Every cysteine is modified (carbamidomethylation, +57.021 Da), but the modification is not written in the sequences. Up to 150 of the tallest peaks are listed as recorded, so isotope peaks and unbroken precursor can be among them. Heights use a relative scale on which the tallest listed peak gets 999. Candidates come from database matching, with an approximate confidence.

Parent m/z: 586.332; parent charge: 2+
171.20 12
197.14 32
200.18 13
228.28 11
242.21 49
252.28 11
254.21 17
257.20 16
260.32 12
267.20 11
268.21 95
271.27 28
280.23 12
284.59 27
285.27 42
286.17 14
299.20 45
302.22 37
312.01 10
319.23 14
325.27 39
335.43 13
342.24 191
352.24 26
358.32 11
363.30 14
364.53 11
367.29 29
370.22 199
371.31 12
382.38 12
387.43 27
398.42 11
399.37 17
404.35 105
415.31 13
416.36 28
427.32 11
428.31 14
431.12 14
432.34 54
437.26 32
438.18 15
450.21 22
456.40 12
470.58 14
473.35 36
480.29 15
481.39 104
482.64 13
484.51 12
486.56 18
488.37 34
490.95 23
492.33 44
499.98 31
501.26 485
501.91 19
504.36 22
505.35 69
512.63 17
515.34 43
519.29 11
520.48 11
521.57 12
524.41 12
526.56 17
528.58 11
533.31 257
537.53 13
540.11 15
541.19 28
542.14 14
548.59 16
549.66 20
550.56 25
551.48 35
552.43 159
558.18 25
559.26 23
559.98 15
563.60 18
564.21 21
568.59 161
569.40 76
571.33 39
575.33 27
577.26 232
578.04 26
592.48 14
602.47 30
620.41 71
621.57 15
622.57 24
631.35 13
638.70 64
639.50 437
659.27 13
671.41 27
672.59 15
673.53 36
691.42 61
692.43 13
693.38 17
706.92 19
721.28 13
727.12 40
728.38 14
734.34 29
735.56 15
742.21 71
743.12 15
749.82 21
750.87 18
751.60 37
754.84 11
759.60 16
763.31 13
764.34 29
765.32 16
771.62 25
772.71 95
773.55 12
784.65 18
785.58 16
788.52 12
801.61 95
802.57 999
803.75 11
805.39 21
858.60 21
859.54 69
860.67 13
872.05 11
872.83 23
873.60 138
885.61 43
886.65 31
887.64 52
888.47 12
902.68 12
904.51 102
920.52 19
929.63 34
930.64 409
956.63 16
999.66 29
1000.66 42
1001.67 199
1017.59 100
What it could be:
  GLAGAYSANVLK(+8) (0.99)
PTMs: a heavy SILAC label on K12; Chemical formula: C46[13C]6H86N12[15N]2O16; Calculated mass: 1170.6488 Da; Source protein: ATP synthase gamma chain (atpG, A6QIU8); Protein's organism: Staphylococcus aureus; Measured neutral mass: 1170.649 Da; Stretches of unproven order: G1-L2
Peak assignments:
268.21  y2
367.29  y3
481.39  y4
552.43  y5
639.50  y6
802.57  y7
873.60  y8
930.64  y9
1001.67  y10
501.26  y10++
242.21  b3
299.20  b4
370.22  b5
533.31  b6
620.41  b7
691.42  b8
805.39  b9
904.51  b10
1017.59  b11
352.24  b5-H2O
515.34  b6-H2O
999.66  b11-H2O
1000.66  b11-NH3
271.27  a4
342.24  a5
505.35  a6
577.26  p-H2O++
371.31  b5 isotope
621.57  b7 isotope
692.43  b8 isotope
803.75  y7 isotope

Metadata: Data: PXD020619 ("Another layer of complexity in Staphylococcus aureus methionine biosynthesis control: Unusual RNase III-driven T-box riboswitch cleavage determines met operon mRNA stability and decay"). Species sampled: Staphylococcus aureus subsp. aureus str. Newman. Proteolysis: trypsin. Tandem mass spectra were obtained by CID. Low-resolution MS/MS; allow 0.5 m/z on fragment masses.